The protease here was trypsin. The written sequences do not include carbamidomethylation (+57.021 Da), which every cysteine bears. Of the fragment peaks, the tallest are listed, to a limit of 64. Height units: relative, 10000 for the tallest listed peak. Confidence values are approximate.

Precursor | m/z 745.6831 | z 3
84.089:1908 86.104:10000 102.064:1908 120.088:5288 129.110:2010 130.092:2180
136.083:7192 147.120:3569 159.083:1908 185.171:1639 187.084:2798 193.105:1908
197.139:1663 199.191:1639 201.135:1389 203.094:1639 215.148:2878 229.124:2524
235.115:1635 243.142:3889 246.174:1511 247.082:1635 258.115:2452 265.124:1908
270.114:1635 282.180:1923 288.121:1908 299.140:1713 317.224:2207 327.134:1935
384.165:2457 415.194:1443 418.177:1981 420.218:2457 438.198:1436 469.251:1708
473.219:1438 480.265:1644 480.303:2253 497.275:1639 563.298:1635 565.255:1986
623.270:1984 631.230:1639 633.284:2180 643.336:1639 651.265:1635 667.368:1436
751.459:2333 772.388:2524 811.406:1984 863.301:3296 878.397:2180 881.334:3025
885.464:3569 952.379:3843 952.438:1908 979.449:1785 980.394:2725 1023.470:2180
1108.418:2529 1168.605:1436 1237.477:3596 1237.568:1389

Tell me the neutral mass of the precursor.
The m/z less the proton mass (1.00728), all multiplied by 3, is 2234.027 Da.

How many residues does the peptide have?
Number of residues: 19.

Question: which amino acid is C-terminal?
K, lysine.

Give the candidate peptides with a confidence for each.
DDERDYSVAGEILEYYGIK - 99%

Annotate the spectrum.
{"1237.477": "b11", "885.464": "y7", "863.301": "b7-H2O", "881.334": "b7", "980.394": "b8", "1108.418": "b10", "772.388": "y6", "317.224": "y3", "878.397": "b15++", "129.110": "Imm-R", "979.449": "b17-H2O++", "480.265": "y4", "631.230": "b5", "643.336": "y5"}

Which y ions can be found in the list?
y3, y4, y5, y6 and y7.

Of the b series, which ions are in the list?
b5, b7, b8, b10, b11 and b15.

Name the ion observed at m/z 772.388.
Identity of m/z 772.388: y6 - the last 6 residues (EYYGIK), charge 1+.